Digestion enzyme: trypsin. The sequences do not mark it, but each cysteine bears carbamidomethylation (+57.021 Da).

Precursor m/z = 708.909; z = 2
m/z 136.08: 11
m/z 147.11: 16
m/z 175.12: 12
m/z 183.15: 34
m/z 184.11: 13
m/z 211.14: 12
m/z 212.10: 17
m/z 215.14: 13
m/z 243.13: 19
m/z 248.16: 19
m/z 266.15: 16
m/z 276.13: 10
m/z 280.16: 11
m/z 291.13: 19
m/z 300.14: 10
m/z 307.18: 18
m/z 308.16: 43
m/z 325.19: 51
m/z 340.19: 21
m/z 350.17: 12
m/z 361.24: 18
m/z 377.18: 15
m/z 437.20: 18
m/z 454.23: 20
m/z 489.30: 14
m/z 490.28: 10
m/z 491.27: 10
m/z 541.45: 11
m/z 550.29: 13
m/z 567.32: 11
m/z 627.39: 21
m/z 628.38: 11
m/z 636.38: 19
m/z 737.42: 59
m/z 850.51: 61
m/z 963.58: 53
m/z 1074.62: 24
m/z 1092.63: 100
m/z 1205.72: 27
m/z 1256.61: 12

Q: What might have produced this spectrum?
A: NPIELLTFQLTK (99%)

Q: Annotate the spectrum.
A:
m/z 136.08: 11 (?)
m/z 147.11: 16 (y1)
m/z 175.12: 12 (?)
m/z 183.15: 34 (PI-CO internal)
m/z 184.11: 13 (a2)
m/z 211.14: 12 (PI internal)
m/z 212.10: 17 (b2)
m/z 215.14: 13 (LT internal)
m/z 243.13: 19 (IE internal)
m/z 248.16: 19 (y2)
m/z 266.15: 16 (?)
m/z 276.13: 10 (FQ internal)
m/z 280.16: 11 (?)
m/z 291.13: 19 (?)
m/z 300.14: 10 (?)
m/z 307.18: 18 (b3-H2O)
m/z 308.16: 43 (b3-NH3)
m/z 325.19: 51 (b3)
m/z 340.19: 21 (PIE internal)
m/z 350.17: 12 (?)
m/z 361.24: 18 (y3)
m/z 377.18: 15 (TFQ internal)
m/z 437.20: 18 (b4-NH3)
m/z 454.23: 20 (b4)
m/z 489.30: 14 (y4)
m/z 490.28: 10 (?)
m/z 491.27: 10 (?)
m/z 541.45: 11 (?)
m/z 550.29: 13 (b5-NH3)
m/z 567.32: 11 (b5)
m/z 627.39: 21 (?)
m/z 628.38: 11 (?)
m/z 636.38: 19 (y5)
m/z 737.42: 59 (y6)
m/z 850.51: 61 (y7)
m/z 963.58: 53 (y8)
m/z 1074.62: 24 (y9-H2O)
m/z 1092.63: 100 (y9)
m/z 1205.72: 27 (y10)
m/z 1256.61: 12 (?)